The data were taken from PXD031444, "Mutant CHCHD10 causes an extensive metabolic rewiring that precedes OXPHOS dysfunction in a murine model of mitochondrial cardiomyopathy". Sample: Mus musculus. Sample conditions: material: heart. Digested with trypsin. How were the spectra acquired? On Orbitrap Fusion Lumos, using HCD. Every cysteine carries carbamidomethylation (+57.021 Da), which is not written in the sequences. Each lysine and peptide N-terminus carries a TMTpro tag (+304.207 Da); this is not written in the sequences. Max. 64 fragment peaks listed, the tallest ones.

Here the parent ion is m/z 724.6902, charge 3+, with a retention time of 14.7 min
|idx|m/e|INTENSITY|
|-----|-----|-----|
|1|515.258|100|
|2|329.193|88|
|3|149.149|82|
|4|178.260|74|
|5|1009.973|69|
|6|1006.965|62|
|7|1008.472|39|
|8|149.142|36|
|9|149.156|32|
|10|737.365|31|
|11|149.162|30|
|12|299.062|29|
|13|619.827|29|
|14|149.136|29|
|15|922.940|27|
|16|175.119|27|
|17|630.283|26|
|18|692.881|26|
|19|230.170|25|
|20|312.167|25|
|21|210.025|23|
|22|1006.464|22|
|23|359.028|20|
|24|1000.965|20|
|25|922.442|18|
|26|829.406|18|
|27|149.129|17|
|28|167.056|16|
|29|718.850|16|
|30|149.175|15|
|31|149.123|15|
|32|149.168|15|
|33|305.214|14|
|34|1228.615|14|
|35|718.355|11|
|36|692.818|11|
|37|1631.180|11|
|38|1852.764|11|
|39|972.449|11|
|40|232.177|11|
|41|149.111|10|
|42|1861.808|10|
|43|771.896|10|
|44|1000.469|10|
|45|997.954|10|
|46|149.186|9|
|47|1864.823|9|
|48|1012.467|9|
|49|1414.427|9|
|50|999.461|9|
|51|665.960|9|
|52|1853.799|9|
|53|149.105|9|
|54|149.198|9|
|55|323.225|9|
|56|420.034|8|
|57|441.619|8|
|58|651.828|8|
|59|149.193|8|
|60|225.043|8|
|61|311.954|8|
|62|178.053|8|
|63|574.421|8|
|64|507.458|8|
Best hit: STEDEEKDDGEPGR
Conf.: 0.90
Lower-ranked matches: none
Elemental formula: C76[13C]14H144N20[15N]4O37
Calculated monoisotopic mass: 2171.0475 Da
Protein: FH1/FH2 domain-containing protein 3 (Fhod3, Q76LL6)
Neutral mass: 2171.049 Da
Order not fixed by the main ion series: S1-D4, E5-D8, G10-E11, P12-G13
Annotation: 175.119 [y1], 305.214 [whole tag], 312.167 [y3-NH3], 329.193 [y3], 515.258 [y5], 630.283 [y6], 718.355 [y10^2+], 718.850 [y10^2+ M+1], 737.365 [b4], 771.896 [b8^2+], 829.406 [b9^2+], 922.442 [b11^2+], 922.940 [b11^2+ M+1]